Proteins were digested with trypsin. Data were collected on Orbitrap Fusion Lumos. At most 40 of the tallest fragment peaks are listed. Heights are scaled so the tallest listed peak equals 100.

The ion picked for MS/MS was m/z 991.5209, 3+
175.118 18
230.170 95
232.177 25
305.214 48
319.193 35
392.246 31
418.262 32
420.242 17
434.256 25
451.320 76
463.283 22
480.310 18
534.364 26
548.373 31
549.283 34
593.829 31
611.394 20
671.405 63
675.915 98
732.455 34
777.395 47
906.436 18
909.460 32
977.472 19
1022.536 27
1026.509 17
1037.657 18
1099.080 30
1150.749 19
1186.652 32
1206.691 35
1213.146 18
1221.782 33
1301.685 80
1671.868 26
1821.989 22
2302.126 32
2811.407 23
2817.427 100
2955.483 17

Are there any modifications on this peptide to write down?
Yes. Modification list: a TMTpro tag on the N-terminus, a TMTpro tag on K8 and a TMTpro tag on K17.

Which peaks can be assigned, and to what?
m/z 305.214: whole tag
m/z 434.256: b1
m/z 451.320: y1
m/z 549.283: b2
m/z 593.829: y7(2+)
m/z 671.405: y3
m/z 777.395: b4
m/z 906.436: b5
m/z 977.472: b6
m/z 1186.652: y7
m/z 1301.685: y8
m/z 1671.868: b9
m/z 2302.126: b14

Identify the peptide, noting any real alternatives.
(+304.21)-EDLDEAFK(+304.21)DDRFPDYGK(+304.21) (prob. 0.99)

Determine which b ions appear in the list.
b1, b2, b4, b5, b6, b9 and b14.

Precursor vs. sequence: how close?
theoretical_mz=991.5201; error=+0.8 ppm.

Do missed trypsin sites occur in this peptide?
Missed cleavage count: 2; located after K8 and R11.